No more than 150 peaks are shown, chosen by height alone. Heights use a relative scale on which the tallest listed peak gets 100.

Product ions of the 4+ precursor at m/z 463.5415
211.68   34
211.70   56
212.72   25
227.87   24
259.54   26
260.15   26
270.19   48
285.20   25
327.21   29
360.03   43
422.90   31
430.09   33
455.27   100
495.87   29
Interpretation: RIGQLQQLIRPFLLR [60%]
Measured neutral mass: 1850.137 Da
Marked peaks:
270.19: b2
327.21: b3
455.27: b4

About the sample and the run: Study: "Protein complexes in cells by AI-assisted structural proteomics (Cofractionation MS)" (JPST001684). Sample source (organism): Bacillus subtilis subsp. subtilis str. 168. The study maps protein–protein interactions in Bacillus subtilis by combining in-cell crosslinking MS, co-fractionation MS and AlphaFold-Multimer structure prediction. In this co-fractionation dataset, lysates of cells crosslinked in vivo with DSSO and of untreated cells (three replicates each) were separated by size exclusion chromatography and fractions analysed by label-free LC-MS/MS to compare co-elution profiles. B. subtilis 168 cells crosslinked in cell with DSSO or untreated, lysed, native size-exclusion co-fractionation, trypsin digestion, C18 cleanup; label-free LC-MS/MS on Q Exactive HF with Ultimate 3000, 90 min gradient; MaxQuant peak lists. Sample details: strain: 168. Protease used: trypsin.